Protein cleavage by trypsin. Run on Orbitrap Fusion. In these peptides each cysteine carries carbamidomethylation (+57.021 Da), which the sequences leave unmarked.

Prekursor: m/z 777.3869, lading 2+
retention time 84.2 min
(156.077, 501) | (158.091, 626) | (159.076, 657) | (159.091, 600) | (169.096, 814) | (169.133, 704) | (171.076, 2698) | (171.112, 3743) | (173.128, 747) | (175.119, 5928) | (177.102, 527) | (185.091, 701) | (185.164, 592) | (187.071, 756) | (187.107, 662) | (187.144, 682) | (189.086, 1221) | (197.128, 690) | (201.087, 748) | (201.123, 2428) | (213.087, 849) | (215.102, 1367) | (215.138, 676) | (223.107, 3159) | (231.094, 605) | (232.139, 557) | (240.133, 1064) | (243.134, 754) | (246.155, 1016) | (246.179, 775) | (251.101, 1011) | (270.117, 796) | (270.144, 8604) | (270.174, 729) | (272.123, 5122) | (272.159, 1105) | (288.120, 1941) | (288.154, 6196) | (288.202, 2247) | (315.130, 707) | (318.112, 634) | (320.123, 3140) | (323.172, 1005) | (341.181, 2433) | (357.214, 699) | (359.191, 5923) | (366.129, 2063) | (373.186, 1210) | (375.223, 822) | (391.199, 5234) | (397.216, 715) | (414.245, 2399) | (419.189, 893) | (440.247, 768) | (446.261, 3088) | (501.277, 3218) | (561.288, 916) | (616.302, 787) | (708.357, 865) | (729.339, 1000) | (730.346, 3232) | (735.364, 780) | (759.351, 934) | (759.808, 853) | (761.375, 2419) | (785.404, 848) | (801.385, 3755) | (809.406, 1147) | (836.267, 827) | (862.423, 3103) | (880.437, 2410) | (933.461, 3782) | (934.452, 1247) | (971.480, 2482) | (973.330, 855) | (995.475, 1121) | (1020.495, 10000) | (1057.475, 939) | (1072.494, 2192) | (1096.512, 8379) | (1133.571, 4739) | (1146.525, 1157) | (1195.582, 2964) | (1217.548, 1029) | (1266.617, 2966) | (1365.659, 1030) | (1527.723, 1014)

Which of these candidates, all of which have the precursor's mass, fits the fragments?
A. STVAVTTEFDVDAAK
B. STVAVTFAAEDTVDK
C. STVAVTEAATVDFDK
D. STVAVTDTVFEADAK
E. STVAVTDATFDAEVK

E, namely STVAVTDATFDAEVK. Match counts for b and y ions: 7 for A, 7 for B, 7 for C, 8 for D and 14 for E.

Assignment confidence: 0.99
Assignments: 171.076 -> b(2)-H2O, 189.086 -> b(2), 246.179 -> y(2), 270.144 -> b(3)-H2O, 272.159 -> internal TVA, 288.120 -> internal TDA, 288.154 -> b(3), 341.181 -> b(4)-H2O, 357.214 -> y(3)-H2O, 359.191 -> b(4), 375.223 -> y(3), 440.247 -> b(5)-H2O, 446.261 -> y(4), 561.288 -> y(5), 708.357 -> y(6), 809.406 -> y(7), 862.423 -> y(8)-H2O, 880.437 -> y(8), 995.475 -> y(9), 1096.512 -> y(10), 1195.582 -> y(11), 1266.617 -> y(12)